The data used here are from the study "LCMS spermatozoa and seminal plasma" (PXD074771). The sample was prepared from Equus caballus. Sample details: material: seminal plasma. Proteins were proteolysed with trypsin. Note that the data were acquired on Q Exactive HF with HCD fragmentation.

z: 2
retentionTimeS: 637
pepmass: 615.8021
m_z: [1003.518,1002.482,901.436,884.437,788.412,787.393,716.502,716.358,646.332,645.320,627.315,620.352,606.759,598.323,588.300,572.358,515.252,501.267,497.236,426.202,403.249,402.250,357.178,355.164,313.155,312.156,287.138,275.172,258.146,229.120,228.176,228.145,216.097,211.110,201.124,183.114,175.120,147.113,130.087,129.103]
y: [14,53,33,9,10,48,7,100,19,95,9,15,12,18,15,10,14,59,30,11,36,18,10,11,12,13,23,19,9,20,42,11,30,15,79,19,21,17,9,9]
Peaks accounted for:
147.113 y1 +K
275.172 y2 +Q
501.267 y4 +PE
588.300 y5 +S
645.320 y6 +G
716.358 y7 +A
787.393 y8 +A
901.436 y9 +N
1002.482 y10 +T
229.120 b2 +EV
515.252 b5 +TNA
129.103 y1-H2O
130.087 y1-NH3
258.146 y2-NH3
627.315 y6-H2O
211.110 b2-H2O
312.156 b3-H2O
426.202 b4-H2O
497.236 b5-H2O
201.124 a2
216.097 internal TN
355.164 internal PEQ
Candidate: EVTNAAGSPEQK
Reliability: 0.99
PTMs: none
Neutral mass: 1229.590 Da
Residues the ladder does not order: E1-V2, P9-E10